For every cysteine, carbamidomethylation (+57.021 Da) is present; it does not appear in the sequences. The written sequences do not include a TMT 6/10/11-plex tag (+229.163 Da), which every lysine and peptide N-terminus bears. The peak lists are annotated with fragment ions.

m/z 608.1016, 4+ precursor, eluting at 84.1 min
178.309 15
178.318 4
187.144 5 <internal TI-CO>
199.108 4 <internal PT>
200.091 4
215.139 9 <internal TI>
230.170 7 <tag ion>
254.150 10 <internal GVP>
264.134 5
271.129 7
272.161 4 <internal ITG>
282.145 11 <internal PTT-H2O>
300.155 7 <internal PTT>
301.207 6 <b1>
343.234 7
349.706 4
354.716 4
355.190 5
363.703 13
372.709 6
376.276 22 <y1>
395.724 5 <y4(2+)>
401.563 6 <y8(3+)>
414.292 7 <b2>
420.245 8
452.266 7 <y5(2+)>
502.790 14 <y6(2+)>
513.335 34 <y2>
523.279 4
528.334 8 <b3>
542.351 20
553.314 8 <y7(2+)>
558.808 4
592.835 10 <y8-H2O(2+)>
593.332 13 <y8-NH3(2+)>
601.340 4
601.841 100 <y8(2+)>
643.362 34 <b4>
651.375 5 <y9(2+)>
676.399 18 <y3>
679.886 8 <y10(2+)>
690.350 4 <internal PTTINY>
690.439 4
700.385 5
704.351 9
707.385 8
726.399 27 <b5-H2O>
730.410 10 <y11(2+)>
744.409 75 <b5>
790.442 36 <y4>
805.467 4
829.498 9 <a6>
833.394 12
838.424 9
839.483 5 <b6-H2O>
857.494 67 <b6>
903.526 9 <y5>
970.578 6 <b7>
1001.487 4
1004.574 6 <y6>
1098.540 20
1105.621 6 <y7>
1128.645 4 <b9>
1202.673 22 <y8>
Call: ALNDTIITGVPTTINYHK
Confidence in the match: high, 99%
PTMs: only the fixed ones | Formula: C104[13C]8H183N25[15N]2O32 | Theoretical neutral mass: 2428.3732 Da | Error: +1.7 ppm | Share of listed intensity explained: 77% | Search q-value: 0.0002 | Residues whose order the peaks leave open: none

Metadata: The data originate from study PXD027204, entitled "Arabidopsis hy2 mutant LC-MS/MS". Sample organism: Arabidopsis thaliana. The sample: strain: Col-4; material: seedlings; genotype: wild type; medium: half-strength Murashige and Skoog, 1% sucrose, agar; fraction: 5. Protein cleavage by trypsin. Fragmentation was carried out by HCD, with Orbitrap Fusion Lumos as the instrument.